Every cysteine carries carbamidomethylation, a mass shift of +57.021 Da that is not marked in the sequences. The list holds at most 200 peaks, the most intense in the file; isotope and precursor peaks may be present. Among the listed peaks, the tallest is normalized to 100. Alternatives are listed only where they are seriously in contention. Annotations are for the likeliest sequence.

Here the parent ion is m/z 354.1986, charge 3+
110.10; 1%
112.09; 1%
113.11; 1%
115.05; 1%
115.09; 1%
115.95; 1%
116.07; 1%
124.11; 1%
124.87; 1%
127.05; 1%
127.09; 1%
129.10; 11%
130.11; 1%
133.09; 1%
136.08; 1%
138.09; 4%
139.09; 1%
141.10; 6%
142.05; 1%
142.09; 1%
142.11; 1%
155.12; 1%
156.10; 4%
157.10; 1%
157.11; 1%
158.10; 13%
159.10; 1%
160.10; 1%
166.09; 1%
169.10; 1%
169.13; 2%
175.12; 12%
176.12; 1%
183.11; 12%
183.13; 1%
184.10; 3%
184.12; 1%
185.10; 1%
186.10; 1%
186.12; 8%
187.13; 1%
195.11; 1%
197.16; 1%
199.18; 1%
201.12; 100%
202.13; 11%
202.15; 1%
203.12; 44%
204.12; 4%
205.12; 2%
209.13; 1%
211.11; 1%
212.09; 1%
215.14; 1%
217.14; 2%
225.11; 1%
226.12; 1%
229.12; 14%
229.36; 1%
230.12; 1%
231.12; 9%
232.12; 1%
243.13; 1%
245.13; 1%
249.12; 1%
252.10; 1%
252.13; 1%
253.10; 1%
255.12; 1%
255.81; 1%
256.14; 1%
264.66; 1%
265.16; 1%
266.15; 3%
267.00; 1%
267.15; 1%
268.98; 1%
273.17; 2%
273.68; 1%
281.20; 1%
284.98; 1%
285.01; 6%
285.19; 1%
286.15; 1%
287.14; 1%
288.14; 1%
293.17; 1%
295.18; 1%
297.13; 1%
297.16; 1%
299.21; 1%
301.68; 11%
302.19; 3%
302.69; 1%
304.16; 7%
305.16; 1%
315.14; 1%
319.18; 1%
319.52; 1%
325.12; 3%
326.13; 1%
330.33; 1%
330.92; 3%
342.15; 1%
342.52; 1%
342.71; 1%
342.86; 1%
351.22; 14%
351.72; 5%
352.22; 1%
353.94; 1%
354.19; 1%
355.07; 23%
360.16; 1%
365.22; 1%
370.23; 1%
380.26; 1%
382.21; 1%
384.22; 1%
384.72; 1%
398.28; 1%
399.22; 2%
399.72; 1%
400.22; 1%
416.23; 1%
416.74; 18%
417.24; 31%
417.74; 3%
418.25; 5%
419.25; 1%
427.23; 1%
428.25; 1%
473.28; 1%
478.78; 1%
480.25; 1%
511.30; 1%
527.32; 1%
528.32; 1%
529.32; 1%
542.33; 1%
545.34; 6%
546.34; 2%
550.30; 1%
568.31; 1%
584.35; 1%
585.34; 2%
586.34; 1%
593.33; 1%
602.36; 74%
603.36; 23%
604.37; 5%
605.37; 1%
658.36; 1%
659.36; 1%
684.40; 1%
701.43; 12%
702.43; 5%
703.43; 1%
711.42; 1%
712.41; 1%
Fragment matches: 175.12 = y1 +R | 304.16 = y2 +E | 417.24 = y3 +L | 209.13 = y3++ | 545.34 = y4 +K | 273.17 = y4++ | 602.36 = y5 +G | 301.68 = y5++ | 701.43 = y6 +V | 351.22 = y6++ | 416.74 = y7++ +M | 473.28 = y8++ +L | 229.12 = b2 +DL | 360.16 = b3 +M | 157.11 = y1-H2O | 286.15 = y2-H2O | 287.14 = y2-NH3 | 264.66 = y4-NH3++ | 584.35 = y5-H2O | 585.34 = y5-NH3 | 293.17 = y5-NH3++ | 684.40 = y6-NH3 | 342.71 = y6-NH3++ | 211.11 = b2-H2O | 342.15 = b3-H2O | 201.12 = a2 | 129.10 = VG-CO internal | 157.10 = VG internal | 186.12 = GK internal | 203.12 = MV-CO internal | 215.14 = LE-CO internal | 217.14 = LM-CO internal | 231.12 = MV internal | 243.13 = LE internal | 245.13 = LM internal | 285.19 = VGK internal | 288.14 = MVG internal | 299.21 = GKL internal | 398.28 = VGKL internal | 416.23 = MVGK internal | 428.25 = GKLE internal | 112.09 = Imm-R-NH3 | 130.11 = VG-CO internal isotope | 176.12 = y1 isotope | 187.13 = GK internal isotope | 202.13 = a2 isotope | 204.12 = MV-CO internal isotope | 230.12 = b2 isotope | 232.12 = MV internal isotope | 265.16 = y4-NH3++ isotope | 273.68 = y4++ isotope | 302.19 = y5++ isotope | 302.69 = y5++ 2nd isotope | 305.16 = y2 isotope | 351.72 = y6++ isotope | 352.22 = y6++ 2nd isotope | 418.25 = y3 isotope | 419.25 = y3 2nd isotope | 546.34 = y4 isotope | 586.34 = y5-NH3 isotope | 603.36 = y5 isotope | 604.37 = y5 2nd isotope | 605.37 = y5 3rd isotope | 702.43 = y6 isotope | 703.43 = y6 2nd isotope
Candidates, best first:
#1 DLMVGKLER (prob. 0.99)
PTMs: none
Calculated mass: 1059.5747 Da
Error: -0.7 ppm
Matched intensity: 79%
Taxon: Homo sapiens
Observed mass: 1059.574 Da

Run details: Biological source: Homo sapiens. Peptides were produced with trypsin as the protease. Fragmentation method: HCD.